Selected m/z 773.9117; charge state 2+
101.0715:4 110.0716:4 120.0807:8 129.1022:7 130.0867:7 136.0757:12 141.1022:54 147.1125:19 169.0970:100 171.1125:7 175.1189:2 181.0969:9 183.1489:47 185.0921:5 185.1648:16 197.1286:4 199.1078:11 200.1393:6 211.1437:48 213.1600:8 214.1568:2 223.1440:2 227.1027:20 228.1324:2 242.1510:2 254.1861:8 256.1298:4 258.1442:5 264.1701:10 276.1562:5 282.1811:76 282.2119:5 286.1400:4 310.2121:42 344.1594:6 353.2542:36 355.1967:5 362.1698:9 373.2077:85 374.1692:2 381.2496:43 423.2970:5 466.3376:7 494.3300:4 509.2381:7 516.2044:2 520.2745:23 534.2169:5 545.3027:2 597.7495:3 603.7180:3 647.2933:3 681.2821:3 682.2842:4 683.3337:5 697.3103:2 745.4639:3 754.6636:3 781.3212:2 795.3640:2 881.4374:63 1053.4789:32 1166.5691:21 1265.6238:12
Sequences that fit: {"APIVIGDPTYFPEK": 0.99}
Modifications: none
Chemical formula: C74H111N15O21
Calculated monoisotopic mass: 1545.8079 Da
Mass error: +0.6 ppm
Bond coverage: 10 of 13
Protein match: Rab GDP dissociation inhibitor (DASC09_040620, A0AAV5QQ44)
Peak annotations: 169.0970 -> b2, 373.2077 -> y3, 282.1811 -> b3, 881.4374 -> y7, 141.1022 -> a2, 211.1437 -> internal PI, 183.1489 -> internal PI-CO, 381.2496 -> b4, 310.2121 -> internal PIV, 353.2542 -> a4, 1053.4789 -> y9, 520.2745 -> y4, 1166.5691 -> y10, 227.1027 -> internal PE, 147.1125 -> y1, 185.1648 -> internal IV-CO, 136.0757 -> immonium Y, 1265.6238 -> y11, 199.1078 -> internal PT, 264.1701 -> b3-H2O, 362.1698 -> internal PTY, 181.0969 -> internal PT-H2O, 254.1861 -> a3, 213.1600 -> internal IV, 120.0807 -> immonium F, 466.3376 -> a5, 129.1022 -> y1-H2O, 130.0867 -> y1-NH3, 509.2381 -> internal PTYF, 171.1125 -> internal IG, 344.1594 -> internal PTY-H2O, 423.2970 -> internal PIVI, 355.1967 -> y3-H2O, 258.1442 -> y2-H2O, 683.3337 -> y5, 276.1562 -> y2, 494.3300 -> b5, 286.1400 -> internal IGD, 374.1692 -> internal FPE

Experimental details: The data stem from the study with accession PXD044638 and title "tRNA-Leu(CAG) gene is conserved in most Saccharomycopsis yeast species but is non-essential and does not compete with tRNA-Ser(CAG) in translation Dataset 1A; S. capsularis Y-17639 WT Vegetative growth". Species: Saccharomycopsis capsularis. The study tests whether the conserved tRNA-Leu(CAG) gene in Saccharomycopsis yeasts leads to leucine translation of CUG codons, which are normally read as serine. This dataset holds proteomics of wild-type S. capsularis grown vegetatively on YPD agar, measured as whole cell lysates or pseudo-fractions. The protein sample was treated with trypsin for digestion. Acquired on Q Exactive. Fragment peaks have been charge-reduced to 1+ wherever their charge could be determined.